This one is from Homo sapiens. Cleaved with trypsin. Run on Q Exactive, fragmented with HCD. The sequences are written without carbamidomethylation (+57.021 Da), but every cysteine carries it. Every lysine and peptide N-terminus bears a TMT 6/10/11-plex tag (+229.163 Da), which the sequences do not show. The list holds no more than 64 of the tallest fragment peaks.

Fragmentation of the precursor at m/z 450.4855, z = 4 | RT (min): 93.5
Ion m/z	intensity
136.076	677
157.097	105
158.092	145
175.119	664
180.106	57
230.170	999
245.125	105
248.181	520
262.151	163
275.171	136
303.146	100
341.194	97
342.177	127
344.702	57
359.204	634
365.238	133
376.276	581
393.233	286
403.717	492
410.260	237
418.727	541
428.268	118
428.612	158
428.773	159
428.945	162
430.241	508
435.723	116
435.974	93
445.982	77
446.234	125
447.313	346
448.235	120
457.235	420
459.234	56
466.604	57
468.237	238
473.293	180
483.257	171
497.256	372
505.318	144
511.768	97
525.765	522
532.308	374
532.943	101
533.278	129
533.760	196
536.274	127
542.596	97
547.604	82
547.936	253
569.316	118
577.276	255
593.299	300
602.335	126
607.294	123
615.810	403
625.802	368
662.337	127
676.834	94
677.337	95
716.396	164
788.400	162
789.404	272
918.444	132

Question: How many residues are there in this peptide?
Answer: 13 amino acid residues.

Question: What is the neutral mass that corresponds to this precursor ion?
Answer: 1797.913 Da, i.e. (m/z − 1.00728) × 4.

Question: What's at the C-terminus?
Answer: Arginine (R)

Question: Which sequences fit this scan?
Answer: YRPSMEGYRAPSR - 99%

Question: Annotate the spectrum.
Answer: {"Y immonium": 136.076, "y1-NH3": 158.092, "y1": 175.119, "y3^2": 180.106, "intact tag": 230.170, "y2-NH3": 245.125, "y2": 262.151, "b2^2": 275.171, "y3-H2O": 341.194, "y3-NH3": 342.177, "y3": 359.204, "a1": 365.238, "b1": 393.233, "y7^2": 403.717, "y4": 430.241, "precursor-H2O^4": 445.982, "precursor-NH3^4": 446.234, "b9^3": 457.235, "y8-H2O^2": 459.234, "y8^2": 468.237, "b6^2": 497.256, "b7^2": 525.765, "b2-NH3": 532.308, "y9^2": 533.760, "y5-NH3": 569.316, "y10^2": 577.276, "b8^2": 607.294, "y11^2": 625.802, "b9-NH3^2": 676.834, "b9-NH3^2+i": 677.337, "b4-NH3": 716.396, "y7-NH3": 789.404, "y8-NH3": 918.444}

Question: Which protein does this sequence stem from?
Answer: Catenin delta-1 (CTNND1, O60716), residues 241 to 253.

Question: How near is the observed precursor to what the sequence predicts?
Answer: Calculated m/z: 450.4860; error: -1.0 ppm.

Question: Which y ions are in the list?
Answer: y1, y2, y3, y4, y7, y8, y9, y10 and y11.